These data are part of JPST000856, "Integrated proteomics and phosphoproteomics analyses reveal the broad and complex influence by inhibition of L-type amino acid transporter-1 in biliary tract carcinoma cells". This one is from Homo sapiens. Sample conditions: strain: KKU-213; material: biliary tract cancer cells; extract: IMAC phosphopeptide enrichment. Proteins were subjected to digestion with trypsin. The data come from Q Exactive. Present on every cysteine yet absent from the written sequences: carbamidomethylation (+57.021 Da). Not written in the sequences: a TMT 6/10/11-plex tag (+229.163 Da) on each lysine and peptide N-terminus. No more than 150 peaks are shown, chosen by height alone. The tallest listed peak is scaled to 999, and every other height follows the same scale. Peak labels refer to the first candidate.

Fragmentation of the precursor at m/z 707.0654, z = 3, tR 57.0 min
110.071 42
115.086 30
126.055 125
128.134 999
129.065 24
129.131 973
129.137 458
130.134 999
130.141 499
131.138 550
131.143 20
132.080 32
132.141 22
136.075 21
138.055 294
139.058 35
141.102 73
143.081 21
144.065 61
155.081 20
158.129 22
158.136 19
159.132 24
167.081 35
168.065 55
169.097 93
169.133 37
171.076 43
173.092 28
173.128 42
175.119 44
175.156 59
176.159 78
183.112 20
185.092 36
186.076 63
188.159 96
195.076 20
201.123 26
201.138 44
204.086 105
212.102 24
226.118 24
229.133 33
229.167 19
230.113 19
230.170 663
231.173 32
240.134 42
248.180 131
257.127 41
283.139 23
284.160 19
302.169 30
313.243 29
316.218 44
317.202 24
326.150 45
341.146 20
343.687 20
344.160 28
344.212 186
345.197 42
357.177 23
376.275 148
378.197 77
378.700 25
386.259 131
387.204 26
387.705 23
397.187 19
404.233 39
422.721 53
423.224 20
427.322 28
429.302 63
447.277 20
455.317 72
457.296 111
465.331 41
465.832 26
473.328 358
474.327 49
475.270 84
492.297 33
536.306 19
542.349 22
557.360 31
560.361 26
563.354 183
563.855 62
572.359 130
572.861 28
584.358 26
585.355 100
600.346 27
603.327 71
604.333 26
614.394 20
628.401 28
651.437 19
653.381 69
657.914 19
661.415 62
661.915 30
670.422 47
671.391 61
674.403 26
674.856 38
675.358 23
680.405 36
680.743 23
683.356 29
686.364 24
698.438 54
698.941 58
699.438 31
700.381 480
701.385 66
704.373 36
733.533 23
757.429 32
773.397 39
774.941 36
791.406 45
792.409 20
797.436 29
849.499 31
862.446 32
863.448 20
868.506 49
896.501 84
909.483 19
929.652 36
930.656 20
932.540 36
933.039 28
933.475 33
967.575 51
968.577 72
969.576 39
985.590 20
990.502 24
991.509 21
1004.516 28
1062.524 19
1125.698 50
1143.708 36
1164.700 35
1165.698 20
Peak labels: 376.275 = y1 +K, 473.328 = y2 +P, 344.212 = b1 +N, 457.296 = b2 +L, 585.355 = b3 +Q, 700.381 = b4 +D, 797.436 = b5 +P, 896.501 = b6 +V, 455.317 = y2-H2O, 542.349 = y3-H3PO4, 671.391 = y4-H3PO4, 1125.698 = y6-H3PO4, 563.354 = y6-H3PO4++, 661.415 = y8-H3PO4++, 683.356 = b4-NH3, 774.941 = b10-H3PO4++, 316.218 = a1, 429.302 = a2, 557.360 = a3, 868.506 = a6, 674.403 = prec-H3PO4+++, 341.146 = int. QDP, 357.177 = int. LQD, 584.358 = int. PKE, 651.437 = int. PVPK, 230.170 = tag ion, 128.134 = reporter ion, 129.131 = reporter ion, 129.137 = reporter ion, 130.134 = reporter ion, 130.141 = reporter ion, 131.138 = reporter ion, 131.143 = reporter ion, 132.141 = reporter ion isotope, 231.173 = tag ion isotope, 474.327 = y2 isotope, 563.855 = y6-H3PO4++ isotope, 661.915 = y8-H3PO4++ isotope, 701.385 = b4 isotope
Shortlist:
  NLQDPVPKES(+79.97)PK - 0.99
Modified residues: phosphorylation on S10
Calculated mass: 2118.1695 Da
Precursor error: +2.3 ppm
Explained intensity: 63%
Cleavages seen: 8 of 11
Source protein: Centromere-associated protein E (CENPE, Q02224)
Species: Homo sapiens
Precursor neutral mass: 2118.174 Da
Residues the ladder does not order: P7-S10